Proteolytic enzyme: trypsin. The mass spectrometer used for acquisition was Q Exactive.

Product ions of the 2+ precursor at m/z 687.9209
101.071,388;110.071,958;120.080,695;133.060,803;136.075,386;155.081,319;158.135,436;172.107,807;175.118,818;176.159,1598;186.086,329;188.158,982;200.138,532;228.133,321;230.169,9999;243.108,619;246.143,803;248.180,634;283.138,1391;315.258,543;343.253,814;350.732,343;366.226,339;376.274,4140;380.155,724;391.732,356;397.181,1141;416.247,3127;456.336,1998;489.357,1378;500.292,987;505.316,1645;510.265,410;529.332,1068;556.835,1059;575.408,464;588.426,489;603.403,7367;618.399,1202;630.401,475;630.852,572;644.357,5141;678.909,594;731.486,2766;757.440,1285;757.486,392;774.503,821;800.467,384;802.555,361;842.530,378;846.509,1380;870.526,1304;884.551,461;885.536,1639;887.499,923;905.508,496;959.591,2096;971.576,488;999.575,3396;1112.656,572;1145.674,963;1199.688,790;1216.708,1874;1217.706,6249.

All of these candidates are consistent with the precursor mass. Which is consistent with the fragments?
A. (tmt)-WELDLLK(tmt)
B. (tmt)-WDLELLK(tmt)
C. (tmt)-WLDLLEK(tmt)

C
Ion types: b and y; matched: 5 for A, 7 for B and 12 for C.

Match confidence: secure, 99%
Fragment ions: tag ion = 230.169, y1 = 376.274, b1 = 416.247, y2 = 505.316, b2 = 529.332, y3 = 618.399, b3 = 644.357, precursor-H2O 2+ = 678.909, y4 = 731.486, b4 = 757.440, a5 = 842.530, y5 = 846.509, b5 = 870.526, y6 = 959.591, a6 = 971.576, b6 = 999.575